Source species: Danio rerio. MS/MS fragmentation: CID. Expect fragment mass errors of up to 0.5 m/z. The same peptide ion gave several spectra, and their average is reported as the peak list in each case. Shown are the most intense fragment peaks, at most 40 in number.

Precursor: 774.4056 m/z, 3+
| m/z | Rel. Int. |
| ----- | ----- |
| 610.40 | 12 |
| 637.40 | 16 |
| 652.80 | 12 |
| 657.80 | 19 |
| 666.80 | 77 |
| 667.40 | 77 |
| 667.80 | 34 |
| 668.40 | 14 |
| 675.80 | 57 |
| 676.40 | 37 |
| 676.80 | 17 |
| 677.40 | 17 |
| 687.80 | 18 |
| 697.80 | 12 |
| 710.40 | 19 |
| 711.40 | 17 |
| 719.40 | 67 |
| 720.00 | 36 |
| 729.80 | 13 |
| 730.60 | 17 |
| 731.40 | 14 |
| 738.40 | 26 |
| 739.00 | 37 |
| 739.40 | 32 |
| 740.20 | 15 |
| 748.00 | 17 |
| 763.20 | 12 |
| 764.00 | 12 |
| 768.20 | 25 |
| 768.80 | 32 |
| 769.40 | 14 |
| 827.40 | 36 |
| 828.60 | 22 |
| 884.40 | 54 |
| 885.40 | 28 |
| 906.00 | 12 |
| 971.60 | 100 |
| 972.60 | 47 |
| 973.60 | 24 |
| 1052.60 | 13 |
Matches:
* TLVAIGTHDLDTISGPFTYTAK - uncertain
Fragment annotation:
b12-H2O++ 610.40
b13++ 675.80
b14++ 719.40
b15++ 748.00
y7+ 827.40
y7+ iso1 828.60
y8+ 884.40
y8+ iso1 885.40
y9+ 971.60
y9+ iso1 972.60
b20++ 1052.60